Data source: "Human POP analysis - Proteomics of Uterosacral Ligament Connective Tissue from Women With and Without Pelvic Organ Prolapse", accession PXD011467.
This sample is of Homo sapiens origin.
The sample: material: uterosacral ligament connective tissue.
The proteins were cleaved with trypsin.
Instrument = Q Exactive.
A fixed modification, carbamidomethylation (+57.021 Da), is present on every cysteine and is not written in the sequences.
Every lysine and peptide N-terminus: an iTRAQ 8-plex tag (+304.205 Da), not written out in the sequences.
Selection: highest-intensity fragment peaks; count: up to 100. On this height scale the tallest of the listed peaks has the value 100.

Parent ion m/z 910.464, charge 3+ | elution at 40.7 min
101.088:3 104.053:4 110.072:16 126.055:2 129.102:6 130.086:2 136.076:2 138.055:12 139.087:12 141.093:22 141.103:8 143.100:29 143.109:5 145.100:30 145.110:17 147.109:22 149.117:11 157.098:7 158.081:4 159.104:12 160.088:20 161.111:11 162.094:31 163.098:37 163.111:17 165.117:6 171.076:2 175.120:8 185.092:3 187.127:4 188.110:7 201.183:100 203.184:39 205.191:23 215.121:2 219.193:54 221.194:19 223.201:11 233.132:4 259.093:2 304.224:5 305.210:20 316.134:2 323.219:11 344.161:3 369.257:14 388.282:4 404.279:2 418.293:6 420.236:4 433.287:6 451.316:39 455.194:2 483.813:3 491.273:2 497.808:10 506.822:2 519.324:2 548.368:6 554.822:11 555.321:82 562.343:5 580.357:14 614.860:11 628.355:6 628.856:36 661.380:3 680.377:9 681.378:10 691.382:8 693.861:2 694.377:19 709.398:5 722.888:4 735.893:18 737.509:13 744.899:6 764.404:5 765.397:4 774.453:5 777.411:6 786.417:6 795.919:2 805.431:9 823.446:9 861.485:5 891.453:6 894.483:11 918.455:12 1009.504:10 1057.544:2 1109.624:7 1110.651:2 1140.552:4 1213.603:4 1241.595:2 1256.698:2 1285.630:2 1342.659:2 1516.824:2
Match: KQEDFMTTMDANEEK (secure)
Mods: only the fixed ones | Calculated mass: 2728.3816 Da | Cleavages seen: 14 of 14 | Protein: Spectrin beta chain, non-erythrocytic 1 (SPTBN1, Q01082) | Taxon: Homo sapiens | Order not shown by the fragments: none
Annotation: b4++ (555.321) | y1+ (451.316) | b5++ (628.856) | cleaved tag (305.210) | b6++ (694.377) | b7-H2O++ (735.893) | b1++ (369.257) | y2+ (580.357) | b1+ (737.509) | b10++ (918.455) | y5+ (894.483) | y6+ (1009.504) | b3++ (497.808) | y4+ (823.446) | y4-H2O+ (805.431) | y3-H2O+ (691.382) | b4+ (1109.624) | b8-H2O++ (786.417) | b2++ (433.287) | b7++ (744.899) | y2-H2O+ (562.343) | y3+ (709.398) | y7+ (1140.552) | immonium M (104.053) | y8+ (1241.595) | b5+ (1256.698)